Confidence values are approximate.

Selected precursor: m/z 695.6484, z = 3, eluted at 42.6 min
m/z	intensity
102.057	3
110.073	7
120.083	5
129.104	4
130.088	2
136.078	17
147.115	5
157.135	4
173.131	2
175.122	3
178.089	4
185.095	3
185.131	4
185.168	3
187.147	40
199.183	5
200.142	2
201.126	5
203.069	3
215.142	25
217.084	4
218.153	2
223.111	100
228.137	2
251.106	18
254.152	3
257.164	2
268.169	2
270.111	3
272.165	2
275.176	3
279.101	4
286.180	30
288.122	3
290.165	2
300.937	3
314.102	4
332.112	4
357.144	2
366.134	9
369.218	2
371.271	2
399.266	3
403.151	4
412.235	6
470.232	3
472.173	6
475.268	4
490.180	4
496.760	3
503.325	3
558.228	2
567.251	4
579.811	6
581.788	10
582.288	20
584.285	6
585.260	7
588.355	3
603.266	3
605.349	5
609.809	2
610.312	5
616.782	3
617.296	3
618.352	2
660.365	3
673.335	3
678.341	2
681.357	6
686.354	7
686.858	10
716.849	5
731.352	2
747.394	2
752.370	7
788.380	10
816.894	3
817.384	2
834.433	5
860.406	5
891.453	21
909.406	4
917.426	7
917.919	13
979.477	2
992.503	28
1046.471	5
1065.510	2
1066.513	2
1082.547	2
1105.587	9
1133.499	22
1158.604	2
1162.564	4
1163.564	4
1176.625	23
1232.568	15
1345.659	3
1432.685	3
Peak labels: imm(E) at 102.057, imm(H) at 110.073, imm(F) at 120.083, y1-H2O at 129.104, y1-NH3 at 130.088, imm(Y) at 136.078, y1 at 147.115, int(SI-CO) at 173.131, int(SI) at 201.126, int(DS) at 203.069, int(SE) at 217.084, a2 at 223.111, b2 at 251.106, int(ASI-H2O) at 254.152, y2-H2O at 257.164, int(SEA-H2O) at 270.111, int(ASI) at 272.165, y2 at 275.176, int(YD) at 279.101, int(SEA) at 288.122, int(DSE-H2O) at 314.102, int(DSE) at 332.112, b3 at 366.134, int(DSEA) at 403.151, y3 at 412.235, y10++ at 567.251, y5 at 584.285, y11++ at 616.782, y12++ at 673.335, y13++ at 716.849, y6 at 731.352, y14++ at 752.370, y7 at 788.380, y15++ at 816.894, y16++ at 860.406, y17-NH3++ at 909.406, y8 at 917.426, y17++ at 917.919, y9 at 1046.471, y10 at 1133.499, y11 at 1232.568, y12 at 1345.659, y13 at 1432.685
Proposed peptide: SYDSEASIVSEEGFGDHQK 99%
Modifications: none
Elemental formula: C88H129N23O36
Calculated monoisotopic mass: 2083.8971 Da
Mass error: +12.6 ppm
Matched intensity: 48%
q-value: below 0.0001
Source protein: Inositol monophosphatase family protein (C122C_0300, A0A9Q3SXS6)
Species: Leuconostoc gasicomitatum
Measured neutral mass: 2083.923 Da
Likely co-fragmented peptide: TIALTGSEDATLAK, charge 2, m/z 695.89; its peaks: b2 at 215.142, y2 at 218.153, b3 at 286.180, b4 at 399.266, y5 at 503.325, y6 at 618.352, y7 at 747.394, y8 at 834.433, y9 at 891.453, y10 at 992.503, y11 at 1105.587, y12 at 1176.625

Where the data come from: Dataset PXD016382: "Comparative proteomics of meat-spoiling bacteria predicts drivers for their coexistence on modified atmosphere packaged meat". Recorded for this sample: material: bacterial cells; medium: meat simulation medium; time: exponential growth phase. Proteins were subjected to digestion with trypsin. Precursors were fragmented using HCD; instrument: Q Exactive HF-X.